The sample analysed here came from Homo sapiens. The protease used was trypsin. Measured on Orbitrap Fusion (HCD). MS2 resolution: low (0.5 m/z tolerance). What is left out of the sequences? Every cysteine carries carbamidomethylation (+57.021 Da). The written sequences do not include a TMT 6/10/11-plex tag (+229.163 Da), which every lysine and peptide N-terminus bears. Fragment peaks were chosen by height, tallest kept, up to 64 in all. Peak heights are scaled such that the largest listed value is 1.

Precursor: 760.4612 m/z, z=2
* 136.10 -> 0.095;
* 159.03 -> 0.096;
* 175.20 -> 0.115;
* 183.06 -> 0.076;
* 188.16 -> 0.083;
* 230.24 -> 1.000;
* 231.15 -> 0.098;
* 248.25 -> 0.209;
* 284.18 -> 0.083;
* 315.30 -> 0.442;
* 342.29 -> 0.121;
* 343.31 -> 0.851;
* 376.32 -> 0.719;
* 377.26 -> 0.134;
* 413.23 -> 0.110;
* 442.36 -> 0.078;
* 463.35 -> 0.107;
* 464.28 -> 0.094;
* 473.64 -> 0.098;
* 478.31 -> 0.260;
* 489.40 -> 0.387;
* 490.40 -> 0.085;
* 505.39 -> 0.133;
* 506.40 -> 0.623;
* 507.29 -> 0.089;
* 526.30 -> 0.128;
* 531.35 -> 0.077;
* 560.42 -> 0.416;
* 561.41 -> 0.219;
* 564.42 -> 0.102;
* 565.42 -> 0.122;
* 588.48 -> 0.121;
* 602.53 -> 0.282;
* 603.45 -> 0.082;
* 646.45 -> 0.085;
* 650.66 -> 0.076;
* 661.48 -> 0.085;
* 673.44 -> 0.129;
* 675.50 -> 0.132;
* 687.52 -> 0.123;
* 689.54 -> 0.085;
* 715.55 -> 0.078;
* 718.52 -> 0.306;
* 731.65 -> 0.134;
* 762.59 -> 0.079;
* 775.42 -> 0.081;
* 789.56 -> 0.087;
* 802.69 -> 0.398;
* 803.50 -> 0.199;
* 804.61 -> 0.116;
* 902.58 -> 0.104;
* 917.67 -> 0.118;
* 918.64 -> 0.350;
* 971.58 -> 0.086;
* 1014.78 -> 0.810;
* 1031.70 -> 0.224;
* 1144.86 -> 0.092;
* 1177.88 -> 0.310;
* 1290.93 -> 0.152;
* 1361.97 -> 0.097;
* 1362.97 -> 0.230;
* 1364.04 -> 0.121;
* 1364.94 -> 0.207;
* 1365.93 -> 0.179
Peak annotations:
  376.32 y1+
  489.40 y2+
  602.53 y3+
  731.65 y4+
  802.69 y5+
  917.67 y6+
  1014.78 y7+
  1177.88 y8+
  343.31 b1+
  506.40 b2+
  603.45 b3+
  718.52 b4+
  789.56 b5+
  918.64 b6+
  1031.70 b7+
  1144.86 b8+
  315.30 a1+
  478.31 a2+
  136.10 imm Y
  377.26 y1+ M+1
  490.40 y2+ M+1
  507.29 b2+ M+1
  803.50 y5+ M+1
Rank 1: LYPDAEIIK
Confidence: firm, 99%
Chemical formula: C66[13C]8H120N12[15N]2O19 | Mass error: +1.0 ppm | Bonds covered: 8 of 8 | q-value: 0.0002 | Protein match: Histone-lysine N-methyltransferase NSD3 (NSD3, Q9BZ95)